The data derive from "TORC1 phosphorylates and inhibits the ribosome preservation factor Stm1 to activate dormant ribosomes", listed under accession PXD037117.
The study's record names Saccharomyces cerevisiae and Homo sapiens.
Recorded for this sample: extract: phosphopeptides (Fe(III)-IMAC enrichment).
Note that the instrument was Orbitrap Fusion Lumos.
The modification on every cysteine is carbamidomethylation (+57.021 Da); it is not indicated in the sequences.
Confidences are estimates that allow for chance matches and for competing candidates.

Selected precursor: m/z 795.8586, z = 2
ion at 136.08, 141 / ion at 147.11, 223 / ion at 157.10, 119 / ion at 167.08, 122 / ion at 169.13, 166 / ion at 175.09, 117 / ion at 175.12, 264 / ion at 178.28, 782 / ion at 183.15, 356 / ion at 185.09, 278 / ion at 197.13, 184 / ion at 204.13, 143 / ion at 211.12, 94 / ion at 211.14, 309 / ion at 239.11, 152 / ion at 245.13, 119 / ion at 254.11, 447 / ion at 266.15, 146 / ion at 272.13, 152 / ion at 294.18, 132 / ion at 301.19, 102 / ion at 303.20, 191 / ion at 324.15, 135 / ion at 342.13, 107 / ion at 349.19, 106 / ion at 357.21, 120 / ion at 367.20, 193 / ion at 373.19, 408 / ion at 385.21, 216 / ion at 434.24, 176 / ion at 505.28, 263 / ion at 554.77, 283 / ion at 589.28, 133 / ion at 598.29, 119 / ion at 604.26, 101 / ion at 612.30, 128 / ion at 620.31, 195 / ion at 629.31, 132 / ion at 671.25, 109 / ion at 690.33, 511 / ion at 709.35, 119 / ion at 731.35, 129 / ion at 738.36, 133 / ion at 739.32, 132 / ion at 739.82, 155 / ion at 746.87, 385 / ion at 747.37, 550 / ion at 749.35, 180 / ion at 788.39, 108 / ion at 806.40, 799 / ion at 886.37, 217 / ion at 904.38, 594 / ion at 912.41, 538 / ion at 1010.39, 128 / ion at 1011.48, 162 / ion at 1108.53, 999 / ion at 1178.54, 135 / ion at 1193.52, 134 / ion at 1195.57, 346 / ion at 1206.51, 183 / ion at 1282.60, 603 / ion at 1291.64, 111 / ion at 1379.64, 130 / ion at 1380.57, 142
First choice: LPSSPVYEDAAS(+79.97)FK, 0.99
Formula: C69H104N15O26P
Intensity explained: 61%
Measured neutral mass: 1589.703 Da
Residues whose order the peaks leave open: P5-V6, Y7-S12
Peak labels: y(1) = 147.11; y(2) = 294.18; y(8) = 1010.39; y(10) = 1206.51; y(12) = 1380.57; y(13)++ = 739.32; b(2) = 211.14; b(4) = 385.21; y(4)-H3PO4 = 434.24; y(5)-H3PO4 = 505.28; y(6)-H3PO4 = 620.31; y(7)-H3PO4 = 749.35; y(8)-H3PO4 = 912.41; y(9)-H3PO4 = 1011.48; y(10)-H3PO4 = 1108.53; y(10)-H3PO4++ = 554.77; y(11)-H3PO4 = 1195.57; y(11)-H3PO4++ = 598.29; y(12)-H3PO4 = 1282.60; y(13)-H3PO4++ = 690.33; b(4)-H2O = 367.20; a(2) = 183.15; a(4) = 357.21; precursor-H3PO4++ = 746.87; internal PS-CO = 157.10; internal PS-H2O = 167.08; internal PV-CO = 169.13; internal PS = 185.09; internal PV = 197.13; internal PSS-H2O = 254.11; internal PSS = 272.13; internal PVYED = 604.26; imm. Y = 136.08; y(13)++ isotope = 739.82; precursor-H3PO4++ isotope = 747.37